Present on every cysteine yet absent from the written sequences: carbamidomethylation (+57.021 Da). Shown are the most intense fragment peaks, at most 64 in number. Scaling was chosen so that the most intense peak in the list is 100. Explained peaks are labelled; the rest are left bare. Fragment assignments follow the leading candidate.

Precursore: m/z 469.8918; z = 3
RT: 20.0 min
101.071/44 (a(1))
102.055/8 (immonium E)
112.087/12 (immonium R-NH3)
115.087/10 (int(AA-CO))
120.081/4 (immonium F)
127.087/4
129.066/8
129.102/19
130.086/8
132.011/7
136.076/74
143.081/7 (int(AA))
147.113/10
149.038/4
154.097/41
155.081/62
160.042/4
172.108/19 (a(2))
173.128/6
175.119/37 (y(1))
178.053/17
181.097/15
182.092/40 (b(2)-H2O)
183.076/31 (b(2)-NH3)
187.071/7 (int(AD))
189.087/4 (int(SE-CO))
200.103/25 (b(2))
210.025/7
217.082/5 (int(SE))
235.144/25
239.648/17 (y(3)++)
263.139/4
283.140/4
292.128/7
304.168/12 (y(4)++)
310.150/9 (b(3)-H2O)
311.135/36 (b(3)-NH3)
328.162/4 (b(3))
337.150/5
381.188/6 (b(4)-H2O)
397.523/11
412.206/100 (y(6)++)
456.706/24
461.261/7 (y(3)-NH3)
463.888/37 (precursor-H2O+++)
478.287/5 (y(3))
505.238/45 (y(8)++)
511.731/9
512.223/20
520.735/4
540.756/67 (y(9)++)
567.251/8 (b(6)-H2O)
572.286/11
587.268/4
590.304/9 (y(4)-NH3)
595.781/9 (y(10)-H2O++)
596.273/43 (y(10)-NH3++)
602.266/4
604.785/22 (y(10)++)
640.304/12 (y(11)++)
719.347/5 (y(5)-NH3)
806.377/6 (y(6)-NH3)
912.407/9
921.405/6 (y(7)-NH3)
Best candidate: QAQAADSEEFRR
Confidence: near certain
Next best: none
Elemental formula: C57H90N20O22
Theoretical neutral mass: 1406.6539 Da
Bonds covered: 8 of 11
Order not shown by the fragments: A5-D6, S7-E8, F10-R11

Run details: Material from Macrostomum lignano was analysed. Sample conditions: strain: DV1; material: adhesive footprints. The proteins were cleaved with trypsin. The measurements used Q Exactive as the mass spectrometer and HCD for fragmentation.